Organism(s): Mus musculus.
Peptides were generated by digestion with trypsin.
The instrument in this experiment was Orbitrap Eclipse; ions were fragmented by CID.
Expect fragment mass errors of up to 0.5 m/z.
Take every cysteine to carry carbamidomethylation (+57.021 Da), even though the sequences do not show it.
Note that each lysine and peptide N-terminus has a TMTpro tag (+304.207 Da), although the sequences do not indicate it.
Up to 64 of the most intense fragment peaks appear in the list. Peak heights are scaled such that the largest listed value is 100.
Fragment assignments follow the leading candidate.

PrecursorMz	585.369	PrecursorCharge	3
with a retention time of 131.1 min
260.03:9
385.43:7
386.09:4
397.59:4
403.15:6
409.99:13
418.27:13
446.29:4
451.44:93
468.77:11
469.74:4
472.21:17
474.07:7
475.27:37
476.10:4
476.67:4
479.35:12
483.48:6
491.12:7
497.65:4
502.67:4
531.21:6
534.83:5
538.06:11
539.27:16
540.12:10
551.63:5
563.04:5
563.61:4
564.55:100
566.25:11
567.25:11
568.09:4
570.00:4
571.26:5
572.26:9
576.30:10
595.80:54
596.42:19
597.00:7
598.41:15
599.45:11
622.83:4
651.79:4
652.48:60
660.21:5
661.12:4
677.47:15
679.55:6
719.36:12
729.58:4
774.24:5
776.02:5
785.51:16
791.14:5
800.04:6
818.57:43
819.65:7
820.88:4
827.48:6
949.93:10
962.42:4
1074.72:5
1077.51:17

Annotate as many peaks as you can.
451.44 is y1, 564.55 is y2, 677.47 is y3, 468.77 is y5 2+, 418.27 is b1, 719.36 is b4, 818.57 is b5, 409.99 is b5 2+, 475.27 is b6 2+, 1077.51 is b7, 539.27 is b7 2+, 652.48 is b9 2+, 595.80 is b8 2+ or y8 2+, 819.65 is b5 13C

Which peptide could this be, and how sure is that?
1. IFGPVMQILK [99%]

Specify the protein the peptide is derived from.
Aldehyde dehydrogenase, mitochondrial (Aldh2, P47738), residues 419 to 428.

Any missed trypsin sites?
No missed sites.